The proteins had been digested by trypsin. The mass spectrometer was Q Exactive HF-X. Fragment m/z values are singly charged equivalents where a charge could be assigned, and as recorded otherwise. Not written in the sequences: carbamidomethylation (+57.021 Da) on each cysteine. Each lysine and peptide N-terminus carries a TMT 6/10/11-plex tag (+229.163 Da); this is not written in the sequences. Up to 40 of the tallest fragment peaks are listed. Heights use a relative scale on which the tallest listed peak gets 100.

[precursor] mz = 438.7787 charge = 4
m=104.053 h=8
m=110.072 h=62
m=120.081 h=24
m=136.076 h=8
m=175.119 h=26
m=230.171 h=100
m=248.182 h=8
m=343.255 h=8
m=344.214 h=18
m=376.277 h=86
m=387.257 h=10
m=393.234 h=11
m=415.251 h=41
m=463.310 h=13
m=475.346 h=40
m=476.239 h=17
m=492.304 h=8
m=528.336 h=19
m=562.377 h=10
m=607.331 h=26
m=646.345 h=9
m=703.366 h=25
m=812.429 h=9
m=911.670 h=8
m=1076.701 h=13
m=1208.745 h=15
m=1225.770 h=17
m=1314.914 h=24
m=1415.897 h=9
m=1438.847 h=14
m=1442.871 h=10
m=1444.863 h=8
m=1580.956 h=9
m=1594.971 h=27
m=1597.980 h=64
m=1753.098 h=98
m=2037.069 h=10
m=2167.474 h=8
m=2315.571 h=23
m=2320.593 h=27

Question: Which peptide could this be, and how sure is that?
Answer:
#1 NAIMFGKKR | firm

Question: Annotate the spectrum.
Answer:
230.17,tag ion
415.25,b2+
175.12,y1+
120.08,Imm-F
528.34,b3+
344.21,b1+
1076.70,y5-NH3+
387.26,a2+
104.05,Imm-M

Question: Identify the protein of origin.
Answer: FACT complex subunit SPT16 (SUPT16H, Q9Y5B9), residues 726 to 734.

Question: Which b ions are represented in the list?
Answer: b1, b2 and b3.

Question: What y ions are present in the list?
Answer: y1.

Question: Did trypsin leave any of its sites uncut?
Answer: Yes, 2; the enzyme did not cut after K7 and K8.